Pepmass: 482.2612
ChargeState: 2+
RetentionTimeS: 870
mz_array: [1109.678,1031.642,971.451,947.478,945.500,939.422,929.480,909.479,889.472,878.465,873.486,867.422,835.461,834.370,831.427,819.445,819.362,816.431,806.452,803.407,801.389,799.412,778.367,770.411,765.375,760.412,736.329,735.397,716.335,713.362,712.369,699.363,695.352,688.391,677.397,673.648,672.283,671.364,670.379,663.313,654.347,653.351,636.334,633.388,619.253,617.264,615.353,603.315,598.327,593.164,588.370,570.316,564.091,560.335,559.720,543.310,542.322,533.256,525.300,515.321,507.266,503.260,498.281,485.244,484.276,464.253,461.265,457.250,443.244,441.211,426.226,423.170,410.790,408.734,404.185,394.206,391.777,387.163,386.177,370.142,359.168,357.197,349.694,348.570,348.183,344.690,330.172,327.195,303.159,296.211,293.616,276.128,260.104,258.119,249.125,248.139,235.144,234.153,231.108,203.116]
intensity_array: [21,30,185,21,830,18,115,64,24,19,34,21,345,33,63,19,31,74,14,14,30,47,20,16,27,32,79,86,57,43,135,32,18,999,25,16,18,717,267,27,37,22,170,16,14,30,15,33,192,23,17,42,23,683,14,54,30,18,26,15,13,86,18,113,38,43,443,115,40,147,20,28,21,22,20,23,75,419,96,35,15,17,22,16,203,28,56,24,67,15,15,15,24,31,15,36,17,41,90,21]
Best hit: QFQVINSK
Chance of being right: 0.99
Chemical formula: C43H70N12O13
Explained intensity: 58%
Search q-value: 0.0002
Source protein: Uncharacterized protein (PDIGIT_LOCUS6536, A0A9W4UC53)
Position in protein: 827-834
Taxon: Periconia digitata
Measured neutral mass: 962.508 Da
Order taken from the database: N6-K8
Assigned peaks:
y6: 688.391
y6-NH3: 671.364
y5: 560.335
y4: 461.265
b3-NH3: 387.163
y7: 835.461
y6-H2O: 670.379
y3: 348.183
b5-H2O: 598.327
b6-H2O: 712.369
b4-H2O: 485.244
b3-H2O: 386.177
b4: 503.260
y3-H2O: 330.172
y5-NH3: 543.310
b7-H2O: 799.412
b6-NH3: 713.362
a2: 248.139
b2-H2O: 258.119
y5-H2O: 542.322
b3: 404.185
b2: 276.128

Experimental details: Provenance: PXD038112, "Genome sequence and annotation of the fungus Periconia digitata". Organism(s): Periconia digitata. Recorded for this sample: strain: Y3 (CNCM I-4278); material: mycelium. Proteins were cut into peptides with trypsin. The measurements were made on timsTOF Pro.